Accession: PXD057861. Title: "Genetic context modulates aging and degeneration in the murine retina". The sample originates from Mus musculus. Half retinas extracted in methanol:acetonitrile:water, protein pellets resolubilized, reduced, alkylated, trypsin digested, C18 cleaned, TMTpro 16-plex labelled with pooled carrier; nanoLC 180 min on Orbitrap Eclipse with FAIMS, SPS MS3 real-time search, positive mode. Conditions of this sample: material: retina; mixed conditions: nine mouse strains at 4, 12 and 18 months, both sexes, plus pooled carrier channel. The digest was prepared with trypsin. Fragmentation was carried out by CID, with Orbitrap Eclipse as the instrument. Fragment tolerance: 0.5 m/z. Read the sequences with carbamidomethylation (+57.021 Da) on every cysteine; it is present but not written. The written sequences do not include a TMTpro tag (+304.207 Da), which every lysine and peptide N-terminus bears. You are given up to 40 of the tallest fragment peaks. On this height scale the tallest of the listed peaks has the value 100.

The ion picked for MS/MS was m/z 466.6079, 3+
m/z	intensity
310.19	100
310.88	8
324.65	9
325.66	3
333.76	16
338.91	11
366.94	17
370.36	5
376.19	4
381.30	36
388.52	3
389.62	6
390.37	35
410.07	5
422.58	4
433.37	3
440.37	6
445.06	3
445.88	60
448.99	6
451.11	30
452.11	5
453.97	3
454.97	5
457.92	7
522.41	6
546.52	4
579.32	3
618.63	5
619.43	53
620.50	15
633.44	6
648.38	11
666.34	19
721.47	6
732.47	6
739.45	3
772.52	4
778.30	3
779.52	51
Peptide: CNSLPAK
Confidence: 99%
Monoisotopic mass: 1396.7994 Da; Explained intensity: 63%; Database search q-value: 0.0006; Protein: Vacuolar protein sorting-associated protein 29 (Vps29, Q9QZ88); Measured neutral mass: 1396.802 Da
Fragment assignments:
| m/z | ion |
|---|---|
| 310.19 | y3 2+ |
| 333.76 | b3 2+ |
| 366.94 | y4 2+ |
| 381.30 | b4-H2O 2+ |
| 390.37 | b4 2+ |
| 433.37 | y1-H2O |
| 522.41 | y2 |
| 579.32 | b2 |
| 619.43 | y3 |
| 620.50 | y3 isotope |
| 648.38 | b3-H2O |
| 666.34 | b3 |
| 732.47 | y4 |
| 779.52 | b4 |